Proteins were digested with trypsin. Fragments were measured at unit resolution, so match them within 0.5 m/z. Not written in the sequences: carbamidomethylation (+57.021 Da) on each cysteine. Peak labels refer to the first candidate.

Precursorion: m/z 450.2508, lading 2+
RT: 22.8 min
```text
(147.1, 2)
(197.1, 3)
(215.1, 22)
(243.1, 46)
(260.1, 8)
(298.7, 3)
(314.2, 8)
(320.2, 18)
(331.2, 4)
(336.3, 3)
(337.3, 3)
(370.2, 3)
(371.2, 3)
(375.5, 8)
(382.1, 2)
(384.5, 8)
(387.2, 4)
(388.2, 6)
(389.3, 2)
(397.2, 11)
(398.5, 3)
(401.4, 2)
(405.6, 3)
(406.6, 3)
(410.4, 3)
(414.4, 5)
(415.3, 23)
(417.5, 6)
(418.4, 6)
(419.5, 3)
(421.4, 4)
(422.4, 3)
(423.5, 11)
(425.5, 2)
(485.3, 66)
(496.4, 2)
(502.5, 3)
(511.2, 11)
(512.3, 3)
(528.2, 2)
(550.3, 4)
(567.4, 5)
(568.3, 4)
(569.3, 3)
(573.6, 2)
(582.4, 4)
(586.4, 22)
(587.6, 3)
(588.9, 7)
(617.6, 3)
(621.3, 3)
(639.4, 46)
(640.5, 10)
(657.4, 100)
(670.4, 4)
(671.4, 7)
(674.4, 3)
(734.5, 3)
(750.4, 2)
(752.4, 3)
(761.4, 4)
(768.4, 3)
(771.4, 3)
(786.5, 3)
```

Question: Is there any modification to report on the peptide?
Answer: No reportable modification.

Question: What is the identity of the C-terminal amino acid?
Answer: Arginine, written R.

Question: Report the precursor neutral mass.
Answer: 898.487 Da = 2 × (m/z − 1.00728).

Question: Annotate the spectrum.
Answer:
m/z 215.1: a2
m/z 243.1: b2
m/z 314.2: b3
m/z 320.2: y6-H2O 2+
m/z 370.2: y3-H2O
m/z 371.2: y3-NH3
m/z 387.2: a4
m/z 388.2: y3
m/z 397.2: b4-H2O
m/z 415.3: b4
m/z 485.3: y4
m/z 586.4: y5
m/z 639.4: y6-H2O
m/z 640.5: y6-H2O 13C
m/z 657.4: y6
m/z 768.4: y7-H2O
m/z 786.5: y7

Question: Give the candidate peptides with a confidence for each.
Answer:
  LEATPVNR | 0.99

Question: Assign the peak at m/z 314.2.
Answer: The peak at m/z 314.2 comes from b3, that is, the first 3 residues (LEA), charge 1+.

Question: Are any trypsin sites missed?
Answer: Count: 0.